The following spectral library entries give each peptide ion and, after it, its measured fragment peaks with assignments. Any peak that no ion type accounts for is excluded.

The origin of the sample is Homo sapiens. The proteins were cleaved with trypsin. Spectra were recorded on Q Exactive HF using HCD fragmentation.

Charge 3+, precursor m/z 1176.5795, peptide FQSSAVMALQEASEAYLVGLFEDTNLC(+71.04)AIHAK
246.109   3 <SSA internal>
259.108   8 <b2-NH3>
276.135   29 <b2>
288.119   3 <EAS internal>
302.153   4 <AVM internal>
329.145   3 <QEA internal>
355.209   19 <y3>
363.167   7 <b3>
432.185   3 <b4-H2O>
468.296   6 <y4>
503.225   6 <b5-H2O>
521.235   6 <b5>
539.331   8 <y5>
592.309   3 <a6>
602.294   5 <b6-H2O>
603.283   3 <b6-NH3>
620.303   8 <b6>
713.377   14 <y6>
751.343   6 <b7>
801.901   4 <y14++>
804.374   3 <b8-H2O>
822.380   6 <b8>
826.466   6 <y7>
851.438   3 <y15++>
917.445   5 <b9-H2O>
935.462   7 <b9>
940.504   7 <y8>
1041.552   18 <y9>
1063.524   3 <b10>
1156.577   18 <y10>
1168.592   3 <y21++>
1192.572   3 <b11>
1263.609   4 <b12>
1267.609   3 <y11-H2O>
1285.624   25 <y11>
1288.625   5 <y23-NH3++>
1297.135   3 <y23++>
1353.682   4 <y24++>
1432.692   43 <y12>
1454.721   6 <y26++>
1545.779   16 <y13>
1550.724   4 <b15>
1584.784   5 <y14-H2O>
1585.779   6 <y14-NH3>
1602.799   100 <y14>
1701.867   40 <y15>
1814.962   24 <y16>
1978.025   17 <y17>
2049.049   11 <y18>
2178.108   4 <y19>
2465.223   3 <y22>
Chance of being right: 0.99